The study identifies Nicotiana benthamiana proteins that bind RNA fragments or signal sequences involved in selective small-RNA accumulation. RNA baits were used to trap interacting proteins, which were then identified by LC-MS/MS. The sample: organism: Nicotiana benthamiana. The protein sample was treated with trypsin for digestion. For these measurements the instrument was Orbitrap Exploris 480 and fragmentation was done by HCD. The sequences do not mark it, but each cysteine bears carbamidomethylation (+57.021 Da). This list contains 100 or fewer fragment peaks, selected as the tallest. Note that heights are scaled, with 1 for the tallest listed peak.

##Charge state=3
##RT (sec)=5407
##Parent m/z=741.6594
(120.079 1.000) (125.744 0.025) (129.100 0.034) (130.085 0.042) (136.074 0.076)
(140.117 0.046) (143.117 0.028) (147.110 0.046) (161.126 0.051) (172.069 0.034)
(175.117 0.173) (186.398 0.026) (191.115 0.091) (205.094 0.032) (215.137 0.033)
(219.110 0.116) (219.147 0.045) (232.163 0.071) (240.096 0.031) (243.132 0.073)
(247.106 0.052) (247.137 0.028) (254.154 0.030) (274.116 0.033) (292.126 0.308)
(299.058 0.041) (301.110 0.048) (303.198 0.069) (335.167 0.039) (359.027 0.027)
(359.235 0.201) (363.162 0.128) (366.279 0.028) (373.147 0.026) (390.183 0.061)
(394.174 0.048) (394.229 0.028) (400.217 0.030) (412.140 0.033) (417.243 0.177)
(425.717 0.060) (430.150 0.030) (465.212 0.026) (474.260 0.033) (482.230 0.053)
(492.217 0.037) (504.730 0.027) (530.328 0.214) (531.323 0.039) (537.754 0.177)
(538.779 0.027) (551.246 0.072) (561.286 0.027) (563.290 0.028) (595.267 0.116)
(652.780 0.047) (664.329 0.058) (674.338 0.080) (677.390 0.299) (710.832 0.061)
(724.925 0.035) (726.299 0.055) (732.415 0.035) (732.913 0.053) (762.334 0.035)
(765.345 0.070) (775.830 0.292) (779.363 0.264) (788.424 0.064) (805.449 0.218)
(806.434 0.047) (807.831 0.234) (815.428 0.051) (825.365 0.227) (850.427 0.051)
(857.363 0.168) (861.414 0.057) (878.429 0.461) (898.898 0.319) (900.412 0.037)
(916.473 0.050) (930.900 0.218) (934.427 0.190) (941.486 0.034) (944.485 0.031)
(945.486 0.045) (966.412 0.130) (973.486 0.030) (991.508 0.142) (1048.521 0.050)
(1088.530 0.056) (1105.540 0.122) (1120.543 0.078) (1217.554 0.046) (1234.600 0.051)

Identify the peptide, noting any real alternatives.
SGFAFVYM[Oxidation]DDERDAEDAIR
Estimated confidence: confident

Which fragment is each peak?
[(175.117, "y1"), (359.235, "y3"), (474.260, "y4"), (674.338, "y6"), (537.754, "y9++"), (595.267, "y10++"), (652.780, "y11++"), (726.299, "y12++"), (807.831, "y13++"), (857.363, "y14++"), (930.900, "y15++"), (966.412, "y16++"), (292.126, "b3"), (363.162, "b4"), (775.830, "y13-CH4SO++"), (825.365, "y14-CH4SO++"), (898.898, "y15-CH4SO++"), (274.116, "b3-H2O"), (492.217, "b5-H2O"), (335.167, "a4"), (120.079, "immonium F"), (136.074, "immonium Y")]

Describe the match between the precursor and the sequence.
Expected m/z 741.6601; deviation -1.0 ppm.

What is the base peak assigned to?
m/z 120.079 corresponds to immonium F, i.e. the immonium ion of phenylalanine.

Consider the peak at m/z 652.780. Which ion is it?
m/z 652.780 is due to y11++, that is, the last 11 residues (DDERDAEDAIR), charge 2+.

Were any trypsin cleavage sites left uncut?
1, after R12.